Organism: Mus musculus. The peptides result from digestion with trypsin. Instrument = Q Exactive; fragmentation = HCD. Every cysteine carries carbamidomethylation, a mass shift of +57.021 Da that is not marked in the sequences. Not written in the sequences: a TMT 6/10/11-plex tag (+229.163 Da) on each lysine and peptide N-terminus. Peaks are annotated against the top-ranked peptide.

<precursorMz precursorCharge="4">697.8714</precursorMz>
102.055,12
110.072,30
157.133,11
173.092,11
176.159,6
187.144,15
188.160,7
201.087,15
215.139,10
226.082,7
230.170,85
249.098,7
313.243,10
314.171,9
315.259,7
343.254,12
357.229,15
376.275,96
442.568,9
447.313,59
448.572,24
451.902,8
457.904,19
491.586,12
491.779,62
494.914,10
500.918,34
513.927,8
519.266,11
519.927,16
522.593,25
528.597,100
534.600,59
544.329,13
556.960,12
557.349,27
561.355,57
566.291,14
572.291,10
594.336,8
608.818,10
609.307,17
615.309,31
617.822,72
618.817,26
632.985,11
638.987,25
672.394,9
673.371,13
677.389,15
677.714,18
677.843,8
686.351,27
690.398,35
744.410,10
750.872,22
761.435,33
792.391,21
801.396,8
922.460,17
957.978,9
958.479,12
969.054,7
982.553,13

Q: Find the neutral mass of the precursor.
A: With 1.00728 as the proton mass, (m/z − 1.00728) × 4 = 2787.456 Da.

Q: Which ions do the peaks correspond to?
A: y1 +K (376.28) | y2 +A (447.31) | y3 +N (561.36) | y4 +E (690.40) | y5 +A (761.44) | b1 +I (343.25) | b3 +VD (557.35) | b4++ +R (357.23) | b7 +PGD (982.55) | b7++ (491.78) | b9++ +HD (617.82) | b10++ +H (686.35) | b10+++ (457.90) | b11++ +E (750.87) | b11+++ (500.92) | b12++ +T (801.40) | b12+++ (534.60) | b13+++ +L (572.29) | b14++ +E (922.46) | b14+++ (615.31) | b15++ +A (957.98) | b15+++ (638.99) | y3-NH3 (544.33) | y4-H2O (672.39) | y4-NH3 (673.37) | y5-NH3 (744.41) | b9-H2O++ (608.82) | b9-NH3++ (609.31) | b10-NH3++ (677.84) | b12-H2O++ (792.39) | a1 (315.26) | internal EA-CO (173.09) | internal TL-CO (187.14) | internal EA (201.09) | internal TL (215.14) | internal LEA (314.17) | immonium E (102.06) | immonium H (110.07) | whole tag (230.17) | b15++ isotope (958.48)

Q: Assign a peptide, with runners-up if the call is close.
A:
1) IVDRPGDHDHETLEAIAENAK, almost certain

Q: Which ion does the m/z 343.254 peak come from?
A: m/z 343.254 corresponds to b1, i.e. the first residue (I), charge 1+.

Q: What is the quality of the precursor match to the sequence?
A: A theoretical m/z of 697.8712 puts the error at +0.3 ppm.